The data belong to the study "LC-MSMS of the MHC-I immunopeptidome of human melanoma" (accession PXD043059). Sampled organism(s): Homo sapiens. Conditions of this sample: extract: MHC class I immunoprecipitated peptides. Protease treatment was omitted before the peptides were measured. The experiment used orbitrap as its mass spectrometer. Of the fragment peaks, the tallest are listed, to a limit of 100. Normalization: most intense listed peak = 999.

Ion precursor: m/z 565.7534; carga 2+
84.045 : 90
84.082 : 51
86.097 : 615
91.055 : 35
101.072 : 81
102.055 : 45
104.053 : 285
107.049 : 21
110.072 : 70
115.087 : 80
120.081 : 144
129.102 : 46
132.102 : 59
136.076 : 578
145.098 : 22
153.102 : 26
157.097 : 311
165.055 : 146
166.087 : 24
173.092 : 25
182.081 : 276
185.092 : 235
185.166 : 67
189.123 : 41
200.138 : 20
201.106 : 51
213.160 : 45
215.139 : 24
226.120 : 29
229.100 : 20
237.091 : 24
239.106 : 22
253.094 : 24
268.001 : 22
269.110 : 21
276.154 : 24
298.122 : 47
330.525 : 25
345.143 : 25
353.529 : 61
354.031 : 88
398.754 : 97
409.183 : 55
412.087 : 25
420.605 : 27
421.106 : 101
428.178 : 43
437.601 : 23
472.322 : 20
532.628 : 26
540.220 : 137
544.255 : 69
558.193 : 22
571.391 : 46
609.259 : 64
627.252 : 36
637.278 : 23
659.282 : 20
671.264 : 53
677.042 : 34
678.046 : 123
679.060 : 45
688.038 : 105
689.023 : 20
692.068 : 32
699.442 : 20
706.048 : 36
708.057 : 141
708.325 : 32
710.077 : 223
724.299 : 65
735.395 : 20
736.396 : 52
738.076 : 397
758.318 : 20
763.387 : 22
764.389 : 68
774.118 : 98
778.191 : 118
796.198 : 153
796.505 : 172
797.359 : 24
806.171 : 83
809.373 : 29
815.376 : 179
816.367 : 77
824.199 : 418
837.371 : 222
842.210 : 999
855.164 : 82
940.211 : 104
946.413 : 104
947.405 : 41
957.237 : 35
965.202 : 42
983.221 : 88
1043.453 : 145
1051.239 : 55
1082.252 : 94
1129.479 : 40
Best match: SPMGVDHMSGL, 99%
Calculated monoisotopic mass: 1129.4896 Da
Precursor error: +2.3 ppm
Intensity explained: 23%
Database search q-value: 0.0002
Protein match: ELAV-like protein 1 (ELAVL1, Q15717)
Measured neutral mass: 1129.492 Da
Residues whose order the peaks leave open: S1-P2, G4-V5, H7-M8
Matched peaks: 86.097 is L/I immonium, 157.097 is a2, 104.053 is M immonium, 185.092 is b2, 815.376 is y8, 946.413 is y9, 110.072 is H immonium, 544.255 is y5, 132.102 is y1, 409.183 is int(GVDH), 298.122 is b3-18, 428.178 is b8^2, 189.123 is y2, 797.359 is y8-18, 276.154 is y3, 637.278 is int(PMGVDH), 659.282 is y6